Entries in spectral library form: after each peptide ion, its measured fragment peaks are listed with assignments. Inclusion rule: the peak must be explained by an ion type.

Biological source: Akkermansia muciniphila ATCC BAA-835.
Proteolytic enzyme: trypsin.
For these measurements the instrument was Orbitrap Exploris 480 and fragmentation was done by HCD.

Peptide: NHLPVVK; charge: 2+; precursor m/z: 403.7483
110.071	18	immonium H
129.102	48	y1-H2O
130.086	50	y1-NH3
147.113	83	y1
224.114	10	a2
228.170	6	y2-H2O
235.083	50	b2-NH3
246.181	35	y2
252.109	100	b2
296.196	15	int PVV
310.212	6	int LPV
346.726	44	y6^2
347.181	11	b3-H2O
348.168	23	b3-NH3
365.193	95	b3
395.235	38	precursor-NH3^2
409.281	7	int LPVV
442.303	59	y4
544.288	11	b5-NH3
555.387	59	y5
561.319	35	b5
660.384	10	b6
Assignment confidence: 99%

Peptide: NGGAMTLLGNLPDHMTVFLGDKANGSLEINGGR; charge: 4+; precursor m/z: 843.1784
120.081	17	immonium F
172.071	55	b2
175.119	16	y1
215.139	12	int TL
228.135	13	int NL
229.093	68	b3
300.129	57	b4
608.325	19	y12^2
645.323	12	y6
758.409	13	y7
776.726	21	y22^3
814.428	17	y23^3
824.422	18	y16^2
838.931	16	precursor-NH3^4
871.437	64	b26^3
902.468	23	y9
909.133	56	b27^3
924.479	21	y18^2
946.818	29	y27^3
980.508	45	y28^3
981.483	18	y19-NH3^2
1016.511	29	y10
1024.191	28	y29^3
1058.531	17	y20^2
1087.549	36	y11
1164.576	100	y22^2
1215.640	20	y12
1306.666	33	y25^2
1387.687	13	y14
Assignment confidence: 90%

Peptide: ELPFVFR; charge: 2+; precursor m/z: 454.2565
102.055	4	a1
120.080	1	immonium F
158.092	1	y1-NH3
175.119	7	y1
215.139	57	a2
217.134	23	int PF-CO
225.124	3	b2-H2O
243.134	6	b2
245.128	13	int PF
305.161	3	y2-NH3
322.186	13	y2
333.192	82	y5^2
344.196	4	int PFV
404.229	2	y3-NH3
421.256	41	y3
551.297	1	y4-NH3
568.324	62	y4
648.350	4	y5-NH3
665.377	100	y5
Assignment confidence: 99%

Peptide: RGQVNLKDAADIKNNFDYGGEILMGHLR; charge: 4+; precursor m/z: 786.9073
120.081	22	immonium F
136.076	51	immonium Y
175.119	16	y1
363.707	13	y6^2
420.250	14	y7^2
456.256	23	b8^2
482.284	60	y4
491.774	14	b9^2
555.299	21	b5
584.808	28	b11^2
613.324	96	y5
633.994	24	b17^3
634.328	32	b17^3+i
640.393	13	a6
641.351	19	b12^2
668.384	37	b6
705.399	13	b13^2
726.408	100	y6
769.377	40	b21^3
782.648	19	precursor-NH3^4
782.899	23	precursor-NH3^4+i
839.494	37	y7
1025.565	23	y9
1082.572	48	y10
1153.566	47	b21^2
1175.064	13	y21^2
1175.569	21	y21^2+i
1245.644	18	y11
1360.674	15	y12
Assignment confidence: 99%